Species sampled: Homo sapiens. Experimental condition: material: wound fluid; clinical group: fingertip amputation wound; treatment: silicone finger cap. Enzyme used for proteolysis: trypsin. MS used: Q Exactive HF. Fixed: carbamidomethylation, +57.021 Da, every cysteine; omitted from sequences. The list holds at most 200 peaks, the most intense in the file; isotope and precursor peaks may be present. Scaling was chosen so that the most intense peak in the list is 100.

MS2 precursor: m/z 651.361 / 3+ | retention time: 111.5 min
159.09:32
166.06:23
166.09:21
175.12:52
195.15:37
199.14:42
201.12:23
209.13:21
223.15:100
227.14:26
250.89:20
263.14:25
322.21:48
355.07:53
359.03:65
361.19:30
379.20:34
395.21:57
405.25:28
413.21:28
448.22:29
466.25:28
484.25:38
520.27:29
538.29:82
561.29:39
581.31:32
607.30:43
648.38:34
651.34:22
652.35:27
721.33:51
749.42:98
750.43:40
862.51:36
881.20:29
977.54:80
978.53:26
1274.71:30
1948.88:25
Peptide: (+26.02)-VTWAPPPSIDLTNFLVR - 85%
Modifications: an acetaldehyde adduct on the N-terminus
Monoisotopic mass: 1951.0567 Da
From protein: Fibronectin (FN1, P02751)
Organism: Homo sapiens
Measured neutral mass: 1951.061 Da
Matched peaks: 159.09 -> imm(W); 175.12 -> y1; 199.14 -> a2; 201.12 -> SI internal; 209.13 -> b2-18; 227.14 -> b2; 379.20 -> PPPS internal; 395.21 -> b3-18; 466.25 -> b4-18; 484.25 -> b4; 581.31 -> b5; 648.38 -> y5; 749.42 -> y6; 750.43 -> y6 isotope; 862.51 -> y7; 977.54 -> y8; 978.53 -> y8 isotope; 1274.71 -> y11